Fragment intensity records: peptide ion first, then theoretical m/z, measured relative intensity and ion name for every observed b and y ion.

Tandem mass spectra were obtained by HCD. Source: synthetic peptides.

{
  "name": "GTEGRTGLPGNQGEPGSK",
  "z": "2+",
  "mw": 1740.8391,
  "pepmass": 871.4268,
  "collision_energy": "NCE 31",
  "x": [147.113, 234.145, 291.166, 388.219, 501.242, 517.262, 520.760, 574.283, 584.789, 602.289, 613.300, 659.311, 677.821, 699.360, 702.342, 727.871, 772.395, 792.392, 798.374, 816.385, 869.448, 873.406, 926.469, 970.459, 1040.512, 1140.564, 1168.571, 1225.592, 1241.612, 1354.635, 1508.709, 1595.741],
  "rel": [4, 10, 7, 100, 4, 2, 1, 7, 1, 2, 1, 3, 1, 1, 2, 6, 35, 2, 1, 1, 1, 2, 3, 23, 6, 5, 5, 6, 1, 52, 1, 2],
  "assignment": ["y1", "y2", "y3", "y4", "b5", "y5", "b11^2", "y6", "b12^2", "b6", "b13^2", "b7", "b14^2", "y14^2", "y7", "y15^2", "b8", "y16^2", "b17^2", "y8", "b9", "y9", "b10", "y10", "b11", "y12", "b12", "b13", "y13", "b14", "b16", "b17"]
}

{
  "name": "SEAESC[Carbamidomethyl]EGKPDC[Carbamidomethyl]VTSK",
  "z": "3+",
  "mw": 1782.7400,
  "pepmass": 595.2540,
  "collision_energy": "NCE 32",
  "x": [147.113, 217.082, 234.145, 288.119, 335.193, 403.689, 417.162, 434.261, 496.247, 560.769, 594.292, 640.784, 684.300, 709.319, 748.821, 784.340, 806.371, 848.861, 934.466, 991.488, 1120.530, 1280.561, 1367.593],
  "rel": [5, 59, 10, 12, 11, 5, 1, 2, 3, 3, 8, 11, 43, 3, 25, 100, 38, 4, 2, 12, 4, 2, 2],
  "assignment": ["y1", "b2", "y2", "b3", "y3", "y7^2", "b4", "y4", "y9^2", "y10^2", "y5", "y11^2", "y12^2", "y6", "y13^2", "y14^2", "y7", "y15^2", "y8", "y9", "y10", "y11", "y12"]
}

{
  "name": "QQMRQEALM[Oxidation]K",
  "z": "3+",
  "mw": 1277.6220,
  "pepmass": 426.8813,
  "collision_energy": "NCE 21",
  "x": [147.113, 239.638, 257.124, 294.148, 407.232, 446.239, 478.269, 511.760, 544.266, 566.766, 575.789, 607.312, 735.371],
  "rel": [6, 3, 4, 14, 32, 69, 57, 100, 11, 13, 22, 17, 4],
  "assignment": ["y1", "y4^2", "b2", "y2", "y3", "y7^2", "y4", "y8^2", "b4", "b9^2", "y9^2", "y5", "y6"]
}

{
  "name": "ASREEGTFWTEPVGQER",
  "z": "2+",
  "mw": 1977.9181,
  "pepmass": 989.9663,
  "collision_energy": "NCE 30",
  "x": [175.119, 315.178, 444.220, 489.242, 573.263, 685.363, 731.332, 814.405, 915.453, 1064.480, 1101.532, 1165.527, 1248.601, 1294.570, 1406.670],
  "rel": [42, 6, 6, 7, 35, 100, 5, 7, 29, 6, 22, 6, 8, 46, 24],
  "assignment": ["y1", "b3", "b4", "y4", "b5", "y6", "b7", "y7", "y8", "b9", "y9", "b10", "y10", "b11", "y12"]
}

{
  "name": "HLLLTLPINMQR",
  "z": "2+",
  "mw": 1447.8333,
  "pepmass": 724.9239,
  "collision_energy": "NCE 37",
  "x": [175.119, 251.150, 346.229, 364.234, 758.398, 871.482, 972.530, 1085.614, 1198.698, 1311.782],
  "rel": [52, 100, 65, 25, 51, 19, 43, 40, 76, 16],
  "assignment": ["y1", "b2", "b6^2", "b3", "y6", "y7", "y8", "y9", "y10", "y11"]
}

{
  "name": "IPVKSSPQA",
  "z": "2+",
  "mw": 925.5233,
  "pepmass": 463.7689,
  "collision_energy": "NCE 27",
  "x": [211.144, 218.114, 310.213, 315.166, 355.216, 358.701, 407.227, 419.245, 438.307, 489.230, 525.340, 612.372, 617.325, 709.424, 716.394, 813.446, 837.483],
  "rel": [5, 1, 1, 5, 2, 1, 100, 8, 1, 1, 1, 2, 5, 1, 11, 19, 1],
  "assignment": ["b2", "y2", "b3", "y3", "b7^2", "y7^2", "y8^2", "b8^2", "b4", "y5", "b5", "b6", "y6", "b7", "y7", "y8", "b8"]
}

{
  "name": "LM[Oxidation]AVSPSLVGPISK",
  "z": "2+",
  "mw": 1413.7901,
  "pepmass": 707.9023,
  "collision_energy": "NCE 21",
  "x": [147.113, 234.145, 261.127, 332.164, 431.232, 444.282, 501.303, 518.264, 615.317, 651.360, 702.349, 815.433, 897.540, 914.502, 984.572, 1083.641, 1154.678],
  "rel": [10, 13, 51, 58, 71, 7, 25, 34, 13, 21, 70, 11, 70, 18, 100, 20, 72],
  "assignment": ["y1", "y2", "b2", "b3", "b4", "y4", "y5", "b5", "b6", "y13^2", "b7", "b8", "y9", "b9", "y10", "y11", "y12"]
}

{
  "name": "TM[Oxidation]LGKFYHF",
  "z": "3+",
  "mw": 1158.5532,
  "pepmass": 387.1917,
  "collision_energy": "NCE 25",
  "x": [166.086, 249.090, 303.145, 307.142, 362.174, 371.190, 399.700, 419.196, 456.242, 466.208, 529.760, 547.291, 613.277, 741.372, 798.393, 911.477],
  "rel": [31, 25, 30, 12, 5, 11, 31, 3, 100, 23, 69, 3, 37, 7, 29, 4],
  "assignment": ["y1", "b2", "y2", "y4^2", "b3", "y5^2", "y6^2", "b4", "y7^2", "y3", "y8^2", "b5", "y4", "y5", "y6", "y7"]
}